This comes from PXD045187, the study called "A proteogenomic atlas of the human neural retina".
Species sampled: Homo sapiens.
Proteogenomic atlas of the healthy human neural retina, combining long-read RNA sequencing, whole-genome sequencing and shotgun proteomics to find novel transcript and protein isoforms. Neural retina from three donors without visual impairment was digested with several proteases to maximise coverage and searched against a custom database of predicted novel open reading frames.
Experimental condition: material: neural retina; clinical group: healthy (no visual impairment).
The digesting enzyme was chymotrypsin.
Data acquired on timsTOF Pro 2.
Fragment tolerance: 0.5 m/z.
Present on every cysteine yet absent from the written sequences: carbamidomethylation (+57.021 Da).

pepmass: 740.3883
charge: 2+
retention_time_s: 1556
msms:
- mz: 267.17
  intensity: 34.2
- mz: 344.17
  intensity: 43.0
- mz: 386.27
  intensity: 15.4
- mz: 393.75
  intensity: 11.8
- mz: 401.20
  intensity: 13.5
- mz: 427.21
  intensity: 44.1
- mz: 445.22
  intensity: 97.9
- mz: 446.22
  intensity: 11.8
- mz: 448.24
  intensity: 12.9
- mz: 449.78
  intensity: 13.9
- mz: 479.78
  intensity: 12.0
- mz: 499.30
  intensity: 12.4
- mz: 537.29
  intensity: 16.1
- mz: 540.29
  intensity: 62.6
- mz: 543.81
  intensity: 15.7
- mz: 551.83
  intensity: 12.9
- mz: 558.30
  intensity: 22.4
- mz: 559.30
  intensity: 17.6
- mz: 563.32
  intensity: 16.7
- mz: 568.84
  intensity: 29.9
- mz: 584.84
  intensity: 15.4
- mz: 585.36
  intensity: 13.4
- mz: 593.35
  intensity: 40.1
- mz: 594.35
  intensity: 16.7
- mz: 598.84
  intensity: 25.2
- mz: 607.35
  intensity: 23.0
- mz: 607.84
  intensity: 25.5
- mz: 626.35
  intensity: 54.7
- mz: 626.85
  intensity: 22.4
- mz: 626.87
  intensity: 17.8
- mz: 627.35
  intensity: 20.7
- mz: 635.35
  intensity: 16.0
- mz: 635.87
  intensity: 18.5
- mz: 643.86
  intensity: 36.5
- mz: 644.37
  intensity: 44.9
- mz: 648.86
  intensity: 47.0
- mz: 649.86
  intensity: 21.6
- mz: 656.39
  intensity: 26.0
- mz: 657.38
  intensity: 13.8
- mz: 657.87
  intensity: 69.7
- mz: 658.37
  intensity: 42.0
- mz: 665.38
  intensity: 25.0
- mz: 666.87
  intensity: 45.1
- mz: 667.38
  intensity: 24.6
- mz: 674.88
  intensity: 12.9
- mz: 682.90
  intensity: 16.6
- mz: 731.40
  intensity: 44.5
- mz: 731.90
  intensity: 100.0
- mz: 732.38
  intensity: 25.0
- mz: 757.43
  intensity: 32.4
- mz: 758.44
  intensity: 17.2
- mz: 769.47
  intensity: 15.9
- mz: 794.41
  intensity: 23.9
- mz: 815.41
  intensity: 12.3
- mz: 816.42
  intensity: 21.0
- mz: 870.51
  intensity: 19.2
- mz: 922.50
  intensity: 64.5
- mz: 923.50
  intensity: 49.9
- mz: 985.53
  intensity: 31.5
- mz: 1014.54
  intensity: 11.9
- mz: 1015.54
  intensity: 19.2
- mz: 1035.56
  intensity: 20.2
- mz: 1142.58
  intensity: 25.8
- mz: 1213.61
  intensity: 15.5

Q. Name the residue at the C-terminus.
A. The residue is phenylalanine (F).

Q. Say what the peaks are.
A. {"b4": 445.22, "b12++": 657.87, "y8": 922.50, "b5-H2O": 540.29, "y11++": 626.35, "precursor-H2O++": 731.40, "b4-H2O": 427.21, "b3": 344.17, "y2": 267.17, "y10++": 568.84, "b10": 1142.58, "y6": 665.38, "y7": 794.41, "b11++": 607.35, "b5": 558.30, "y9": 1035.56, "y12++": 682.90, "y5": 537.29, "b11": 1213.61, "y4-H2O": 448.24, "b7": 815.41, "b9": 1014.54, "b4 isotope": 446.22}

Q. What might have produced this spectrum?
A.
1) DLDTIKEKAQATF, probability 99%

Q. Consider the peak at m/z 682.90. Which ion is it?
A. The peak at m/z 682.90 comes from y12++, that is, the last 12 residues (LDTIKEKAQATF), charge 2+.

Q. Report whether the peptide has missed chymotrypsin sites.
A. 1 missed, following L2.